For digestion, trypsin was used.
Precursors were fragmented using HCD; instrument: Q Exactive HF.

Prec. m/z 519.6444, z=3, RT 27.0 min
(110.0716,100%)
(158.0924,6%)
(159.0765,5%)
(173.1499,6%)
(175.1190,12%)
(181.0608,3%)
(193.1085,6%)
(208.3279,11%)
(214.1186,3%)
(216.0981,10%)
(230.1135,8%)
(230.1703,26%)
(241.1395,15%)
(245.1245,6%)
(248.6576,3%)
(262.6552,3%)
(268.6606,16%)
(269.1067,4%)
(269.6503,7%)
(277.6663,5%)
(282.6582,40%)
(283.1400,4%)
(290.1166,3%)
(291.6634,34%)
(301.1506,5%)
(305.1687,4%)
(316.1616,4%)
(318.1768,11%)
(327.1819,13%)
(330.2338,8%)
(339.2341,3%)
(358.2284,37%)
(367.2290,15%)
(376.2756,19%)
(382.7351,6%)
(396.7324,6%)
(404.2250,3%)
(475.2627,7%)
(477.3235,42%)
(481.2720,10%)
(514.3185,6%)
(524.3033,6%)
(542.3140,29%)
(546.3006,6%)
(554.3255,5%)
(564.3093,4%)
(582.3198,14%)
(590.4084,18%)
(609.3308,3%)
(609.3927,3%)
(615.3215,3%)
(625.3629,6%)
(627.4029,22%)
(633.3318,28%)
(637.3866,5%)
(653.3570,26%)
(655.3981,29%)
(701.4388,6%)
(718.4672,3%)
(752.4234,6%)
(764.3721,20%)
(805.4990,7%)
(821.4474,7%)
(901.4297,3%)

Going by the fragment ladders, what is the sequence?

The neutral mass calculated from the precursor m/z 519.6444 and charge 3+ is 1555.911 Da.

y series, read from the C-terminus, starting from water plus a proton (19.018):
y1 376.2756: +357.2578 = K(+229.16)
y2 477.3235: +101.0479 = T
y3 590.4084: +113.0849 = L/I
y4 718.4672: +128.0588 = Q
y5 805.4990: +87.0318 = S
From the end of the y ladder to the whole peptide (MH+): 751.42 = a gap of unknown composition

The b series is read from the N-terminus and starts from a proton (1.007):
b1 367.2290: +366.2217 = H with the terminal +229.16
b2 481.2720: +114.0430 = N
b3 582.3198: +101.0478 = T
b4 653.3570: +71.0372 = A
b5 752.4234: +99.0664 = V

With a calculated mass of 1555.909 Da, [+229.1629]-HNTAVSQLTK[+229.1629] is the matched peptide. The ladders do not distinguish L from I.

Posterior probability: 99%
Fragment annotation:
y1	376.2756
y2	477.3235
y3	590.4084
y4	718.4672
y5	805.4990
b1	367.2290
b2	481.2720
b2²⁺	241.1395
b3	582.3198
b3²⁺	291.6634
b4	653.3570
b4²⁺	327.1819
b5	752.4234
y4-NH3	701.4388
b3-H2O	564.3093
b3-H2O²⁺	282.6582
b4-H2O²⁺	318.1768
b6-H2O	821.4474
a1	339.2341
a3	554.3255
a4	625.3629
int NT	216.0981
immonium H	110.0716
whole tag	230.1703